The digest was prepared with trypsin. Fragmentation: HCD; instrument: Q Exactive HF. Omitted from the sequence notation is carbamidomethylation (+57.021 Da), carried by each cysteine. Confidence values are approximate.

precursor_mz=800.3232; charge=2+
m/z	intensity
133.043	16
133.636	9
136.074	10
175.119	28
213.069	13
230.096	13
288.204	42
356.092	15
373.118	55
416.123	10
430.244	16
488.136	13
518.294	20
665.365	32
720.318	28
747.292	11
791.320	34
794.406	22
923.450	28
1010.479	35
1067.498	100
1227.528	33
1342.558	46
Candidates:
- CPDCGSEEFTEIR, probability 99%
Mods: only the fixed ones | Precursor mass error: -1.4 ppm | Intensity explained: 80% | Bonds covered: 10 of 12 | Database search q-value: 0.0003 | Precursor neutral mass: 1598.632 Da | Order not shown by the fragments: C1-P2, T10-E11
Peak assignments: 175.119 [y1+]; 288.204 [y2+]; 518.294 [y4+]; 665.365 [y5+]; 794.406 [y6+]; 923.450 [y7+]; 1010.479 [y8+]; 1067.498 [y9+]; 1227.528 [y10+]; 1342.558 [y11+]; 373.118 [b3+]; 133.043 [a1+]; 230.096 [a2+]; 791.320 [precursor-H2O++]